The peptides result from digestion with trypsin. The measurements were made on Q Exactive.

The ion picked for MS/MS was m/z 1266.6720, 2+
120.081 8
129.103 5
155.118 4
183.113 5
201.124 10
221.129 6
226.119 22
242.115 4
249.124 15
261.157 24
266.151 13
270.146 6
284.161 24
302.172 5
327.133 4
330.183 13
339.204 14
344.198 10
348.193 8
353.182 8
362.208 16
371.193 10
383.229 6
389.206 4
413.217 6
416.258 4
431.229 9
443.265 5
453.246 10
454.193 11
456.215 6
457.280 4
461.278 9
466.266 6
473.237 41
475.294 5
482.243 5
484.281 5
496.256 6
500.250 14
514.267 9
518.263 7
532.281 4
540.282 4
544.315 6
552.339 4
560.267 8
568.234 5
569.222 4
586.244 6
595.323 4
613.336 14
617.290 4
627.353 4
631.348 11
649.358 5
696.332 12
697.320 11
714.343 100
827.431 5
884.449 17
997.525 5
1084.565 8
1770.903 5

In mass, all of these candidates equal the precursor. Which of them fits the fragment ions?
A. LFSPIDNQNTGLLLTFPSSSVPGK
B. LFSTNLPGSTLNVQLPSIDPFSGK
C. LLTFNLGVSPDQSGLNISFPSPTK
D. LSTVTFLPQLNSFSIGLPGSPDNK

D = LSTVTFLPQLNSFSIGLPGSPDNK. Match counts for b and y ions: 2 for A, 2 for B, 1 for C and 13 for D.

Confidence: secure
Ions assigned: {"261.157": "y(2)", "473.237": "y(4)", "560.267": "y(5)", "617.290": "y(6)", "714.343": "y(7)", "827.431": "y(8)", "884.449": "y(9)", "997.525": "y(10)", "1084.565": "y(11)", "1770.903": "y(17)", "201.124": "b(2)", "302.172": "b(3)", "649.358": "b(6)", "129.103": "y(1)-H2O", "696.332": "y(7)-H2O", "697.320": "y(7)-NH3", "183.113": "b(2)-H2O", "284.161": "b(3)-H2O", "383.229": "b(4)-H2O", "484.281": "b(5)-H2O", "631.348": "b(6)-H2O", "221.129": "int. TF-CO", "226.119": "int. PQ", "242.115": "int. PGS", "249.124": "int. TF", "327.133": "int. PDN", "330.183": "int. VTF-H2O", "339.204": "int. LPQ", "344.198": "int. TFL-H2O", "348.193": "int. VTF", "362.208": "int. TFL", "389.206": "int. STVT", "453.246": "int. PQLN", "454.193": "int. PGSPD", "461.278": "int. VTFL", "540.282": "int. PQLNS", "568.234": "int. PGSPDN", "120.081": "imm(F)"}